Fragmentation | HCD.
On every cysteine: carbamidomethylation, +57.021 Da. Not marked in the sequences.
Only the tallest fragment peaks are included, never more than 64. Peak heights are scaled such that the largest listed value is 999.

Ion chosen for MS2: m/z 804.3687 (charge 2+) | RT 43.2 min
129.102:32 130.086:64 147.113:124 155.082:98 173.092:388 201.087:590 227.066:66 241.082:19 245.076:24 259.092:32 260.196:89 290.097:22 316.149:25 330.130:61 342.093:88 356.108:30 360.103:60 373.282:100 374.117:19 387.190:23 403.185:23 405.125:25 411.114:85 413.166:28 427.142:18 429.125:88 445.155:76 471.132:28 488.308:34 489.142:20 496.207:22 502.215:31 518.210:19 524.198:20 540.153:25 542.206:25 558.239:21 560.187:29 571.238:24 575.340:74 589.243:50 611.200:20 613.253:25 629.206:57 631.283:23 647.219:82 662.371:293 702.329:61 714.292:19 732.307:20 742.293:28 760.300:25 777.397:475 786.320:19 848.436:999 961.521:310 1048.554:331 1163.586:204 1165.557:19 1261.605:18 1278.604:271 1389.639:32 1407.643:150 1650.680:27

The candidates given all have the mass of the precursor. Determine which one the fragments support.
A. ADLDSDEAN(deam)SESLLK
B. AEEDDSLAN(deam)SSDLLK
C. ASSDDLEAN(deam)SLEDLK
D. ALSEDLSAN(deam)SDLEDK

B

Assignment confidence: 0.99
Annotated peaks: y1-H2O (129.102), y1-NH3 (130.086), y1 (147.113), a2 (173.092), b2 (201.087), ED-H2O internal (227.066), EE-H2O internal (241.082), ED internal (245.076), EE internal (259.092), y2 (260.196), N(deam)SS internal (290.097), DSL internal (316.149), b3 (330.130), EDD-H2O internal (342.093), EED-H2O internal (356.108), EDD internal (360.103), y3 (373.282), EED internal (374.117), DSLA internal (387.190), SSDL internal (403.185), N(deam)SSD internal (405.125), b4-H2O (427.142), b4 (445.155), y4 (488.308), b5 (560.187), y5 (575.340), b6-H2O (629.206), b6 (647.219), y6 (662.371), a7 (732.307), b7-H2O (742.293), b7 (760.300), y7 (777.397), y8 (848.436), y9 (961.521), y10 (1048.554), y11 (1163.586), y12 (1278.604), y13-H2O (1389.639), y13 (1407.643)